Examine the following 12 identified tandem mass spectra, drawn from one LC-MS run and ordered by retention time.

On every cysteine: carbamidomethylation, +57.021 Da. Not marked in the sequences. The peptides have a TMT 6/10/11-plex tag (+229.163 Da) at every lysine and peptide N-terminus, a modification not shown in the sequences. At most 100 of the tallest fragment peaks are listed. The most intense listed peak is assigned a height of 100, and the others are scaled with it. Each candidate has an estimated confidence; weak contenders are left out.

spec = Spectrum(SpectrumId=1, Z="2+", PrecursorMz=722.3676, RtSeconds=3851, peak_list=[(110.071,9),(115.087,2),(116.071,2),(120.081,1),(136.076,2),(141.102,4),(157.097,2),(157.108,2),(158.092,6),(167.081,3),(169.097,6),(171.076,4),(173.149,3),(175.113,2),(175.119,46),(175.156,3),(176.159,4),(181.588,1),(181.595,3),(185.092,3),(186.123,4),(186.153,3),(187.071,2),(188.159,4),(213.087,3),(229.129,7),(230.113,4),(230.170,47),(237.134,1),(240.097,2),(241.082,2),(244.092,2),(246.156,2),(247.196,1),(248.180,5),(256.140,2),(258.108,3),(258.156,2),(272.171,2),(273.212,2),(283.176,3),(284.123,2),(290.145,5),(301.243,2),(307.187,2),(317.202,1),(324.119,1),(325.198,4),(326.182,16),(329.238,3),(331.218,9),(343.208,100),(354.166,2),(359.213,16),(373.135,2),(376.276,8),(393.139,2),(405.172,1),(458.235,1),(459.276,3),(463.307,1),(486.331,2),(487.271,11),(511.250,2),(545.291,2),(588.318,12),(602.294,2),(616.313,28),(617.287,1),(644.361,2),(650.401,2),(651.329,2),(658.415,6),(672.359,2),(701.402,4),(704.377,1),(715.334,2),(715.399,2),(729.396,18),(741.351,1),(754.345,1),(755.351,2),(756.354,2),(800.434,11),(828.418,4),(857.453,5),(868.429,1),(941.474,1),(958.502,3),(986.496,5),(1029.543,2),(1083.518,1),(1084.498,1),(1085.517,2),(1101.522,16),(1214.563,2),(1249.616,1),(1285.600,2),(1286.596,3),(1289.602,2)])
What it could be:
1. EQELAGEDPAR | very strong
Fragment ions: [(343.208, "y3+"), (230.170, "tag ion"), (175.119, "y1+"), (616.313, "b3+"), (729.396, "b4+"), (326.182, "y3-NH3+"), (359.213, "b1+"), (1101.522, "b8+"), (588.318, "a3+"), (800.434, "b5+"), (487.271, "b2+"), (331.218, "a1+"), (229.129, "y2-NH3+"), (158.092, "y1-NH3+"), (169.097, "int(PA)"), (986.496, "b7+"), (857.453, "b6+"), (141.102, "int(PA-CO)"), (230.113, "int(QE-CO)"), (701.402, "a4+"), (325.198, "y3-H2O+"), (828.418, "y8+"), (185.092, "int(DP-CO)"), (459.276, "a2+"), (958.502, "a7+"), (213.087, "int(DP)"), (258.108, "int(QE)"), (246.156, "y2+"), (240.097, "int(QE-H2O)"), (187.071, "int(GE)"), (715.334, "y7+"), (373.135, "int(AGED)"), (157.108, "y1-H2O+"), (1085.517, "y10+"), (284.123, "int(DPA)"), (1083.518, "b8-H2O+"), (458.235, "y4+"), (1084.498, "b8-NH3+")]

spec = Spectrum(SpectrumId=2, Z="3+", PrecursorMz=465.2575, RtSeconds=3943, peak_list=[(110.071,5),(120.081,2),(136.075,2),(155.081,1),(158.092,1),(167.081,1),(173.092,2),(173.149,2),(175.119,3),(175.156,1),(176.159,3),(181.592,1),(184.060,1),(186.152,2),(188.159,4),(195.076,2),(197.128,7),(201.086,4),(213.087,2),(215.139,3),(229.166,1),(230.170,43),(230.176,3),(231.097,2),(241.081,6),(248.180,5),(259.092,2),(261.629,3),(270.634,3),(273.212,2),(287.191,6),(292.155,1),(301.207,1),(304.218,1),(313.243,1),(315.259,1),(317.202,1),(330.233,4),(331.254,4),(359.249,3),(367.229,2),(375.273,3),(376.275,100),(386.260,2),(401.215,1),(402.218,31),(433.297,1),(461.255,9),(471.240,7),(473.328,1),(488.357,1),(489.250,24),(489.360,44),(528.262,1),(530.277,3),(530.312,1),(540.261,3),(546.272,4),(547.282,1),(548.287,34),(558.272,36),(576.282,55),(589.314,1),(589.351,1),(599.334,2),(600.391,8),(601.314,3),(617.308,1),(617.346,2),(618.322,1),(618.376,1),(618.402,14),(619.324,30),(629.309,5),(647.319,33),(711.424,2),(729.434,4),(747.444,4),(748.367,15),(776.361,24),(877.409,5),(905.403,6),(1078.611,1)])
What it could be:
1. GDSSAEELK | very strong
Fragment ions: [(376.275, "y1+"), (576.282, "b4+"), (489.360, "y2+"), (230.170, "tag ion"), (558.272, "b4-H2O+"), (548.287, "a4+"), (647.319, "b5+"), (402.218, "b2+"), (619.324, "a5+"), (776.361, "b6+"), (489.250, "b3+"), (748.367, "a6+"), (618.402, "y3+"), (461.255, "a3+"), (600.391, "y3-H2O+"), (471.240, "b3-H2O+"), (241.081, "int(EE-H2O)"), (905.403, "b7+"), (287.191, "b1+"), (629.309, "b5-H2O+"), (877.409, "a7+"), (747.444, "y4+"), (729.434, "y4-H2O+"), (201.086, "int(AE)"), (359.249, "y1-NH3+"), (231.097, "int(EE-CO)"), (259.092, "int(EE)"), (173.092, "int(AE-CO)")]

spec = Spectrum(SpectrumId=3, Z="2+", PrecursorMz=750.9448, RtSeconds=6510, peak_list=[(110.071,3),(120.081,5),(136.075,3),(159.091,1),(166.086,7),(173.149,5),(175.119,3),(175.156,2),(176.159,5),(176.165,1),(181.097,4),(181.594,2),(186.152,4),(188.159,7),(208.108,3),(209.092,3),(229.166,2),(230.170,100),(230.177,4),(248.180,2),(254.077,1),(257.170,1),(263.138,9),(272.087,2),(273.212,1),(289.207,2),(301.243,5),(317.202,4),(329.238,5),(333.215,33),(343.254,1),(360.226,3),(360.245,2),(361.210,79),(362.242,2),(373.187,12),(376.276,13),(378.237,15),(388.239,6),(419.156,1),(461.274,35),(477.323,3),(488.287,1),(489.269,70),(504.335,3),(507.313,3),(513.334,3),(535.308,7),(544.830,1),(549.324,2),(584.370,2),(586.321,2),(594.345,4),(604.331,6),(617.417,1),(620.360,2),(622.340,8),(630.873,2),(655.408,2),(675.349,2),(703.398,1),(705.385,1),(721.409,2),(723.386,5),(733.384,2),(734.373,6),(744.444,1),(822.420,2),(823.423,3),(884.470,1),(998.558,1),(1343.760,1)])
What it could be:
1. VYGATYLQK | strong
Fragment ions: [(230.170, "tag ion"), (376.276, "y1+"), (329.238, "b1+"), (301.243, "a1+"), (136.075, "Imm-Y"), (504.335, "y2+"), (549.324, "b3+"), (721.409, "b5+"), (620.360, "b4+"), (884.470, "b6+"), (703.398, "b5-H2O+"), (617.417, "y3+")]

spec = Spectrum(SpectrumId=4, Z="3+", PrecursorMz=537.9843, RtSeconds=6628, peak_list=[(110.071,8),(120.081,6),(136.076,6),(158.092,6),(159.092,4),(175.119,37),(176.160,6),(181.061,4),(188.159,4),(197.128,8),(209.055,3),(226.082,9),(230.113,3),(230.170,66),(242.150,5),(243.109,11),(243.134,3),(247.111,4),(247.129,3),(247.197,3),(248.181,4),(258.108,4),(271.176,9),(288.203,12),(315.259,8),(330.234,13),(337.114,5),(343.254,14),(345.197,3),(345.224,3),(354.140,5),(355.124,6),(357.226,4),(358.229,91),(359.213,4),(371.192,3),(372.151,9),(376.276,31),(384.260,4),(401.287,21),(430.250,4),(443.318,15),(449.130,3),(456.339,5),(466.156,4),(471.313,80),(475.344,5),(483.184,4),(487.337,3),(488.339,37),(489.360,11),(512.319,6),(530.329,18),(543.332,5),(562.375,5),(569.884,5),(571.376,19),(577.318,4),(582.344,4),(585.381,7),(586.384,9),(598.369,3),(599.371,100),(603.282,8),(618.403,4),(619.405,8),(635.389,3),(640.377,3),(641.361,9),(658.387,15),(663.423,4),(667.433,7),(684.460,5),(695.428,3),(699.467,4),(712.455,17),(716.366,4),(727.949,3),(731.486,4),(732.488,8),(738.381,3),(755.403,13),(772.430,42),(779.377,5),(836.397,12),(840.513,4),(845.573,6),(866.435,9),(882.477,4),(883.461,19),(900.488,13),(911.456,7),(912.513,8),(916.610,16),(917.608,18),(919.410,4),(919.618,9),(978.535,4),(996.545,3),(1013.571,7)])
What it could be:
1. QLQLQNQELLR | very strong
Fragment ions: [(599.371, "b3+"), (358.229, "b1+"), (471.313, "b2+"), (230.170, "tag ion"), (772.430, "y6+"), (175.119, "y1+"), (401.287, "y3+"), (883.461, "y7-NH3+"), (571.376, "a3+"), (530.329, "y4+"), (712.455, "b4+"), (658.387, "y5+"), (443.318, "a2+"), (330.234, "a1+"), (900.488, "y7+"), (755.403, "y6-NH3+"), (288.203, "y2+"), (243.109, "int(QN)"), (271.176, "y2-NH3+"), (641.361, "y5-NH3+"), (372.151, "int(NQE)"), (1013.571, "y8+"), (512.319, "y4-H2O+"), (158.092, "y1-NH3+"), (242.150, "int(LQ)"), (684.460, "a4+"), (354.140, "int(NQE-H2O)"), (258.108, "int(QE)"), (582.344, "b3-NH3+"), (384.260, "y3-NH3+"), (882.477, "y7-H2O+"), (840.513, "b5+"), (695.428, "b4-NH3+"), (640.377, "y5-H2O+"), (996.545, "y8-NH3+"), (371.192, "int(QEL)"), (243.134, "int(EL)"), (230.113, "int(QE-CO)")]

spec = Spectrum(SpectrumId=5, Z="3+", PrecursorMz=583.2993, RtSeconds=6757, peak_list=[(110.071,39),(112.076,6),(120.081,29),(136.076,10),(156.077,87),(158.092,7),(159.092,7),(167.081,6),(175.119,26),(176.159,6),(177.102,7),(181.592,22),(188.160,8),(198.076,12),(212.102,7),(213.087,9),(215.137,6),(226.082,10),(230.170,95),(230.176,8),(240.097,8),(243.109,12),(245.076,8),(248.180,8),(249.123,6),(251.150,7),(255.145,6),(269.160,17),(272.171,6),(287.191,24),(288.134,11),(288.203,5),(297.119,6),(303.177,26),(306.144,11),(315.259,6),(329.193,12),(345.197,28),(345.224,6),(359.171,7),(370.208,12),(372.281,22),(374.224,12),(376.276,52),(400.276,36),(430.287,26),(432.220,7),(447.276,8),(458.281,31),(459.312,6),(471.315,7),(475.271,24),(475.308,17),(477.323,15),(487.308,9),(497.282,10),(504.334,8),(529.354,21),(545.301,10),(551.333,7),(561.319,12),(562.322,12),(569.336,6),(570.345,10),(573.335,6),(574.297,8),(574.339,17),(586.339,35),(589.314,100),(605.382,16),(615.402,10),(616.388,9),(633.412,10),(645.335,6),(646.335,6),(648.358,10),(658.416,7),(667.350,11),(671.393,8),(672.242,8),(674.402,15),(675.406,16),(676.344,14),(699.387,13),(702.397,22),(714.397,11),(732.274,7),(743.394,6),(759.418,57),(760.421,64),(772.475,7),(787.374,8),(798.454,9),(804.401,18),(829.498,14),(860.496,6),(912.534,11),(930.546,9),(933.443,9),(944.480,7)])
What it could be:
1. DIQQTEQMIEQR | very strong
Fragment ions: [(230.170, "tag ion"), (586.339, "b3+"), (458.281, "b2+"), (345.197, "b1+"), (430.287, "a2+"), (175.119, "y1+"), (303.177, "y2+"), (804.401, "y6+"), (676.344, "y5+"), (714.397, "b4+"), (545.301, "y4+"), (933.443, "y7+"), (787.374, "y6-NH3+"), (158.092, "y1-NH3+"), (432.220, "y3+"), (944.480, "b6+")]

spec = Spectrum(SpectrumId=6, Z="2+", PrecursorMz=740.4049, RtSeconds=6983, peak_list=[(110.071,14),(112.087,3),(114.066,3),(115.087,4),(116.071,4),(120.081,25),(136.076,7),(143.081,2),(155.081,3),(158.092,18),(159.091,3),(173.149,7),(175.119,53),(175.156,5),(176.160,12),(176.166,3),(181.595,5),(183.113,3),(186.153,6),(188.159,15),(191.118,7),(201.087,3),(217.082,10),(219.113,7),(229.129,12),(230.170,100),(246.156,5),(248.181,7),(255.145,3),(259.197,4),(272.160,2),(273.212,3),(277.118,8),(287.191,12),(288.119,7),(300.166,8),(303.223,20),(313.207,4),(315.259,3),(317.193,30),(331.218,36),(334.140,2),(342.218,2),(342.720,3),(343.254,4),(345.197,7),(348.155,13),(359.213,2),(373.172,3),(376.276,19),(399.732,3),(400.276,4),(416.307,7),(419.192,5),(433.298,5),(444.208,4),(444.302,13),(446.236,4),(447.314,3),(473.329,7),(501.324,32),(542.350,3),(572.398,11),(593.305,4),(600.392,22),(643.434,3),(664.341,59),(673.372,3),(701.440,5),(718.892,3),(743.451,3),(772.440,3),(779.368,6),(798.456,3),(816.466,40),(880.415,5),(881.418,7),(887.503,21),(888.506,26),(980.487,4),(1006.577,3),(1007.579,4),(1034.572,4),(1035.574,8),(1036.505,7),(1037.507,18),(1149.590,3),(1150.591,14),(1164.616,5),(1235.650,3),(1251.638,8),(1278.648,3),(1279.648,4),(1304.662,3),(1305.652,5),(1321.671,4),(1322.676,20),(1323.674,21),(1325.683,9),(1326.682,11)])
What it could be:
1. TLGVTDAFEAAR | very strong
Fragment ions: [(230.170, "tag ion"), (664.341, "y6+"), (175.119, "y1+"), (816.466, "b6+"), (331.218, "b1+"), (501.324, "b3+"), (317.193, "y3+"), (120.081, "Imm-F"), (600.392, "b4+"), (887.503, "b7+"), (303.223, "a1+"), (158.092, "y1-NH3+"), (444.302, "b2+"), (348.155, "int(AFE)"), (229.129, "y2-NH3+"), (572.398, "a4+"), (217.082, "int(TD)"), (300.166, "y3-NH3+"), (277.118, "int(FE)"), (288.119, "int(TDA)"), (416.307, "a2+"), (191.118, "int(AF-CO)"), (219.113, "int(AF)"), (1036.505, "y10+"), (473.329, "a3+"), (779.368, "y7+"), (246.156, "y2+"), (880.415, "y8+"), (419.192, "int(AFEA)"), (701.440, "b5+"), (115.087, "int(AA-CO)"), (446.236, "y4+"), (1034.572, "b8+"), (593.305, "y5+"), (1149.590, "y11+"), (201.087, "int(EA)"), (112.087, "Imm-R-NH3"), (798.456, "b6-H2O+"), (1006.577, "a8+"), (373.172, "int(GVTD)"), (334.140, "int(DAF)"), (143.081, "int(AA)")]

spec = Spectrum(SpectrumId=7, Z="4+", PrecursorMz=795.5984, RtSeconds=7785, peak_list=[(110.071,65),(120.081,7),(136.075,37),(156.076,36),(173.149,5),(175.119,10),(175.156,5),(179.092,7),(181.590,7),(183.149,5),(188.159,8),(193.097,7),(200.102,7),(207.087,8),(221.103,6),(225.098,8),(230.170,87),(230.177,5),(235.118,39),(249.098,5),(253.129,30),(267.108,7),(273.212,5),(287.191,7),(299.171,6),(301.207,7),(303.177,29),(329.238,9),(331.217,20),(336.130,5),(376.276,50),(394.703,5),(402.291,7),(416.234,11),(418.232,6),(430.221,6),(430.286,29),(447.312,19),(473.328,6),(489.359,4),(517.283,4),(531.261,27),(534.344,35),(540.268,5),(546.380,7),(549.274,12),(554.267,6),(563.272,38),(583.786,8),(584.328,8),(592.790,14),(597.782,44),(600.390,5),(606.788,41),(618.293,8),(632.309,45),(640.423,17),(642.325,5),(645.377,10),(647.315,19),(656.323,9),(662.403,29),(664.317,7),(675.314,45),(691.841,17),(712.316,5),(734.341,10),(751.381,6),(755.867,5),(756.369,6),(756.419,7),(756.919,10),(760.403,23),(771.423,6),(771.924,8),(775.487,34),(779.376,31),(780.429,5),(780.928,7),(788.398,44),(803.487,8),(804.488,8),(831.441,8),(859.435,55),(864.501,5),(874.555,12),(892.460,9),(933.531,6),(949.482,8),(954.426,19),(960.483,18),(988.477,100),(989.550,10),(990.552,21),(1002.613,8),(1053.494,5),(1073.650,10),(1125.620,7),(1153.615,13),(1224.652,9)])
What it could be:
1. ASEDFLGSSSGYSSEDDYVGYSQTDQR | strong
Fragment ions: [(230.170, "tag ion"), (632.309, "b4+"), (136.075, "Imm-Y"), (779.376, "b5+"), (303.177, "y2+"), (954.426, "y8+"), (647.315, "y5+"), (175.119, "y1+"), (734.341, "y6+"), (892.460, "b6+"), (949.482, "b7+"), (120.081, "Imm-F"), (301.207, "b1+"), (751.381, "a5+"), (1053.494, "y9+"), (273.212, "a1+"), (517.283, "b3+")]
Probable second peptide in the scan: ADDSGLAEHSVAQVLQSAK (3+, m/z 795.43): y1+ 376.276, b2+ 416.234, y2+ 447.312, b3+ 531.261, y3+ 534.344, b4+ 618.293, y4+ 662.403, b5+ 675.314, y5+ 775.487, b6+ 788.398, b7+ 859.435, y6+ 874.555, b8+ 988.477, y7+ 1002.613, y8+ 1073.650

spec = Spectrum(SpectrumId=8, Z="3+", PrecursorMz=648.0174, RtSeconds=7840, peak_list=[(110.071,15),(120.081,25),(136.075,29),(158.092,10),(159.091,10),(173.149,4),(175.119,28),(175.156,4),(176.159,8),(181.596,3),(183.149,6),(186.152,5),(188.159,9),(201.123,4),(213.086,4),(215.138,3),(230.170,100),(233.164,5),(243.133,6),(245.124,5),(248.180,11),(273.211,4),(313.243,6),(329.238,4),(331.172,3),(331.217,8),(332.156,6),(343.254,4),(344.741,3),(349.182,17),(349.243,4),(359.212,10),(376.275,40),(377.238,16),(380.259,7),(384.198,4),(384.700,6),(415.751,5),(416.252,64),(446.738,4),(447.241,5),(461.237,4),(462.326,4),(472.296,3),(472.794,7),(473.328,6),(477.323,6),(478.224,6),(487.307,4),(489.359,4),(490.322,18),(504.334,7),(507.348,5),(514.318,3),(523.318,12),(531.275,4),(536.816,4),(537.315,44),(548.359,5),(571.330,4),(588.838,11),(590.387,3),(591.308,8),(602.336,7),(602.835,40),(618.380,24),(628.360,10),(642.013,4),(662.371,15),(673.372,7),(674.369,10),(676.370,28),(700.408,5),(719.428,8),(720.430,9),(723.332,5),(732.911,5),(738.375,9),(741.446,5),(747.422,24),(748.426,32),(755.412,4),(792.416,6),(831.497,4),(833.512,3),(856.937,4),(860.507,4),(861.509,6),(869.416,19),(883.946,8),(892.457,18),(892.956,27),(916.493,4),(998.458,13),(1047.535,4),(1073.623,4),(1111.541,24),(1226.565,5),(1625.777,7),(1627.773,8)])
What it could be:
1. EKDIEMFLESSR | very strong
Fragment ions: [(230.170, "tag ion"), (416.252, "b3++"), (537.315, "b5++"), (602.835, "b6++"), (175.119, "y1+"), (676.370, "b7++"), (120.081, "Imm-F"), (1111.541, "y9+"), (869.416, "y7+"), (349.182, "y3+"), (998.458, "y8+"), (359.212, "b1+"), (158.092, "y1-NH3+"), (738.375, "y6+"), (591.308, "y5+"), (331.217, "a1+"), (472.794, "b4++"), (478.224, "y4+"), (792.416, "y11++"), (332.156, "y3-NH3+"), (732.911, "b8++"), (1226.565, "y10+"), (245.124, "y2-NH3+"), (831.497, "b3+"), (642.013, "p-H2O+++"), (1073.623, "b5+"), (331.172, "y3-H2O+")]

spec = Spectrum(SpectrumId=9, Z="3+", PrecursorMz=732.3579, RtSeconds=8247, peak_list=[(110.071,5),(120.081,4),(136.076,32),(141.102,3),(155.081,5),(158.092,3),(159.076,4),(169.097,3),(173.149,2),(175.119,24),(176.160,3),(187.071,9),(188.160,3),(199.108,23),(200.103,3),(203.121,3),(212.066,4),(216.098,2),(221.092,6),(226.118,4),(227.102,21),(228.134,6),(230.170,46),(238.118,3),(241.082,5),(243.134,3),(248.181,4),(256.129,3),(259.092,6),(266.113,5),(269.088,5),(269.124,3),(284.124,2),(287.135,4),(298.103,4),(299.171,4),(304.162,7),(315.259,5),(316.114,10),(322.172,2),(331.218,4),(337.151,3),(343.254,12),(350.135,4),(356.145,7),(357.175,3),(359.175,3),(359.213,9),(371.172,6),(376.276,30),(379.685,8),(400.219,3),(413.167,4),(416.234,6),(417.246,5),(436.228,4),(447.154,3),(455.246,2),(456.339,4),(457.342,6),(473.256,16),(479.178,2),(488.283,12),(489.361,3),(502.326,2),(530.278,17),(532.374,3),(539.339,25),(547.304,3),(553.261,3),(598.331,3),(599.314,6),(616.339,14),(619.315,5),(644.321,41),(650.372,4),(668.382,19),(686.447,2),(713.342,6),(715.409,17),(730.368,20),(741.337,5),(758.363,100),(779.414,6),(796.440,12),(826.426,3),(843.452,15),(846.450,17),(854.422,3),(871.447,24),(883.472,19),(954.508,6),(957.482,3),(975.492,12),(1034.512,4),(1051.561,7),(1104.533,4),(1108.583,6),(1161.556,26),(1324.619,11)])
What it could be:
1. EGGGNNLYGEEMVQALER | very strong
Fragment ions: [(758.363, "b6+"), (230.170, "tag ion"), (644.321, "b5+"), (136.076, "Imm-Y"), (1161.556, "y10+"), (175.119, "y1+"), (871.447, "b7+"), (730.368, "a6+"), (715.409, "y6+"), (530.278, "b4+"), (846.450, "y7+"), (473.256, "b3+"), (843.452, "a7+"), (616.339, "y5+"), (488.283, "y4+"), (975.492, "y8+"), (1324.619, "y11+"), (316.114, "int(GEE)"), (359.213, "b1+"), (187.071, "int(GE)"), (304.162, "y2+"), (259.092, "int(EE)"), (599.314, "y5-NH3+"), (221.092, "int(YG)"), (416.234, "b2+"), (228.134, "int(NL)"), (417.246, "y3+"), (741.337, "b6-NH3+"), (241.082, "int(EE-H2O)"), (299.171, "int(VQA)"), (350.135, "int(YGE)"), (1034.512, "b8+"), (298.103, "int(GEE-H2O)"), (287.135, "y2-NH3+"), (159.076, "int(GE-CO)"), (331.218, "a1+"), (1104.533, "y9+"), (359.175, "int(MVQ)"), (598.331, "y5-H2O+"), (158.092, "y1-NH3+"), (200.103, "int(QA)"), (854.422, "b7-NH3+"), (447.154, "int(GEEM)"), (957.482, "y8-H2O+"), (400.219, "y3-NH3+"), (243.134, "int(LE)"), (455.246, "b3-H2O+"), (479.178, "int(YGEE)")]

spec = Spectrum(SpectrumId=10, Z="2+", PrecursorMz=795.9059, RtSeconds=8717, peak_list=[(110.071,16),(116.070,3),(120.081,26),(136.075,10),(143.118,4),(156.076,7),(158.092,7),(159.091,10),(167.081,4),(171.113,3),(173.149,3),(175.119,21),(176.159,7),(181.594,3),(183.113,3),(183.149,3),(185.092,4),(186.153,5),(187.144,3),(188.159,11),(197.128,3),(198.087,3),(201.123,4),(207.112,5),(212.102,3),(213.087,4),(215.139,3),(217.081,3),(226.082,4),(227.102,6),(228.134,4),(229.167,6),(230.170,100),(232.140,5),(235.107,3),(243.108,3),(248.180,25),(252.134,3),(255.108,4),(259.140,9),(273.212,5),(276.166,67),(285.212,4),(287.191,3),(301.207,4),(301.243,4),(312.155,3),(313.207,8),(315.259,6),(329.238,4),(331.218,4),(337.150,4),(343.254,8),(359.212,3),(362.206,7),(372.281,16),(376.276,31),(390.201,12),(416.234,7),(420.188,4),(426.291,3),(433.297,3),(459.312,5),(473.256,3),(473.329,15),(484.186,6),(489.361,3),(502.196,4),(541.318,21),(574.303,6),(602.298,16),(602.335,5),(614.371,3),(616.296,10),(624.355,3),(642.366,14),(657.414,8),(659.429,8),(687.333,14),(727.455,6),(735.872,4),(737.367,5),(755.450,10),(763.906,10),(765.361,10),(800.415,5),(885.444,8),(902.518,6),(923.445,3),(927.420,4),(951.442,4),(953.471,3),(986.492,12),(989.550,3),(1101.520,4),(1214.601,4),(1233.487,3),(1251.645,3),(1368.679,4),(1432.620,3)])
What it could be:
1. M[Oxidation]IDTLFSFDTR | very strong
Fragment ions: [(230.170, "tag ion"), (276.166, "y2+"), (120.081, "Imm-F"), (541.318, "b3-CH4SO+"), (175.119, "y1+"), (642.366, "b4-CH4SO+"), (986.492, "y8+"), (755.450, "b5-CH4SO+"), (763.906, "p-CH4SO++"), (259.140, "y2-NH3+"), (885.444, "y7+"), (158.092, "y1-NH3+"), (902.518, "b6-CH4SO+"), (1101.520, "y9+"), (1214.601, "y10+"), (1251.645, "b9-CH4SO+"), (426.291, "b2-CH4SO+"), (989.550, "b7-CH4SO+")]

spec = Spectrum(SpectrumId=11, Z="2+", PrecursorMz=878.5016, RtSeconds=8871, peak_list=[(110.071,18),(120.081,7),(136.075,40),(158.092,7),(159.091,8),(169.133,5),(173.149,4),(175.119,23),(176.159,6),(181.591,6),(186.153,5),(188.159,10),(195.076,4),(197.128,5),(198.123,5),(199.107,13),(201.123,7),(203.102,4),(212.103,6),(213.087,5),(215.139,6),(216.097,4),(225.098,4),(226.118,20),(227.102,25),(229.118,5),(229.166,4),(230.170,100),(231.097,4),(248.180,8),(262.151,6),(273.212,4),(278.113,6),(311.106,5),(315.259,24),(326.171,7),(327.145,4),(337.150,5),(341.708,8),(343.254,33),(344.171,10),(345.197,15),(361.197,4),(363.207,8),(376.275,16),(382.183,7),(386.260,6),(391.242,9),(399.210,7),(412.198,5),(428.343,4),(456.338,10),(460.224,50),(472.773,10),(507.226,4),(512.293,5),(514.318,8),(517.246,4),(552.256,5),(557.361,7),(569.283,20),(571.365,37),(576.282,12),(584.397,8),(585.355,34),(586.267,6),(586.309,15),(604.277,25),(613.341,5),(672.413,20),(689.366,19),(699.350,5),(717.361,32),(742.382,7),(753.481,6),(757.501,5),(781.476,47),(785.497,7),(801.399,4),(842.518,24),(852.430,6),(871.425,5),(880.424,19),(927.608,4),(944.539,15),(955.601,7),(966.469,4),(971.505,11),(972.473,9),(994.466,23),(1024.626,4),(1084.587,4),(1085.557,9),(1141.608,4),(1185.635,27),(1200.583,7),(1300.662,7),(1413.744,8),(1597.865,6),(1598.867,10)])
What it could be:
1. LLDTIGISQPQWR | very strong
Fragment ions: [(230.170, "tag ion"), (571.365, "b3+"), (343.254, "b1+"), (1185.635, "y10+"), (842.518, "b6+"), (315.259, "a1+"), (175.119, "y1+"), (569.283, "y4-NH3+"), (672.413, "b4+"), (586.309, "y4+"), (971.505, "y8+"), (456.338, "b2+"), (344.171, "y2-NH3+"), (159.091, "Imm-W"), (1413.744, "y12+"), (158.092, "y1-NH3+"), (785.497, "b5+"), (1300.662, "y11+"), (955.601, "b7+"), (757.501, "a5+"), (412.198, "int(PQW)"), (1084.587, "y9+"), (801.399, "y6+"), (361.197, "y2+"), (1024.626, "b8-H2O+"), (428.343, "a2+"), (927.608, "a7+")]

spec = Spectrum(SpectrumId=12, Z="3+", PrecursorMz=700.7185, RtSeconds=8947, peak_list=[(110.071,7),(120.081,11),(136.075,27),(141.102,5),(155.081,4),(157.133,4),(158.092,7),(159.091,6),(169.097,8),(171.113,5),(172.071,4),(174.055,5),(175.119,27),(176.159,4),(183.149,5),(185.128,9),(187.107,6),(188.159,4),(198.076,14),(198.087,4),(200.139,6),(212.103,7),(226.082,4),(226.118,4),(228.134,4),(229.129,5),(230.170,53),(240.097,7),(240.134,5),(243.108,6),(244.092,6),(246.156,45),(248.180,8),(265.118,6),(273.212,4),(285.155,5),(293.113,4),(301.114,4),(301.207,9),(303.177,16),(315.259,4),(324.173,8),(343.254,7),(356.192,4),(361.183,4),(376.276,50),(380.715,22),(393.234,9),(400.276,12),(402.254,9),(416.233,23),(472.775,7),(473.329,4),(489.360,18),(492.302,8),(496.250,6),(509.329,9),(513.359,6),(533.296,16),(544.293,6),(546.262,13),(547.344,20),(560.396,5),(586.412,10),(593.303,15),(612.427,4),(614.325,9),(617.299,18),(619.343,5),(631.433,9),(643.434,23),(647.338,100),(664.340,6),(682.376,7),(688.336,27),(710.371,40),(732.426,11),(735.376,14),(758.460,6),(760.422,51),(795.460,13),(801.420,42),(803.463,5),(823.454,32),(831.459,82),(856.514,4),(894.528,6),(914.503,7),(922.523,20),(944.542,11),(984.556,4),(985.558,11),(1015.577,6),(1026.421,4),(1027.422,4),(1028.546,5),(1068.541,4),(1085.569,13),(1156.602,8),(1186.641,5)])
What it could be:
1. ATMNLALAGNILAAGQDAR | very strong
Fragment ions: [(647.338, "b4+"), (831.459, "b6+"), (230.170, "tag ion"), (760.422, "b5+"), (246.156, "y2+"), (801.420, "y8+"), (688.336, "y7+"), (175.119, "y1+"), (617.299, "y6+"), (533.296, "b3+"), (546.262, "y5+"), (1085.569, "y11+"), (944.542, "b7+"), (732.426, "a5+"), (402.254, "b2+"), (185.128, "int(LA)"), (301.207, "b1+"), (1156.602, "y12+"), (914.503, "y9+"), (158.092, "y1-NH3+"), (1015.577, "b8+"), (200.139, "int(NL-CO)"), (244.092, "int(QD)"), (243.108, "int(AGN)"), (619.343, "a4+"), (285.155, "int(GNI)"), (803.463, "a6+"), (1028.546, "y10+"), (1186.641, "b10+"), (229.129, "y2-NH3+"), (301.114, "int(GQD)"), (273.212, "a1+"), (356.192, "int(LAGN)"), (157.133, "int(LA-CO)"), (228.134, "int(NL)"), (172.071, "int(GN)"), (361.183, "y3+"), (1068.541, "y11-NH3+")]

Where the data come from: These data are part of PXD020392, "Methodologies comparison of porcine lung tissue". The sample was sourced from Sus scrofa domesticus. Recorded for this sample: material: lung tissue; tmt mix: control and hydrogen sulfide inhalation lung samples; fraction: fraction 4. Digest: trypsin. Run on Orbitrap Fusion Lumos, fragmented with HCD.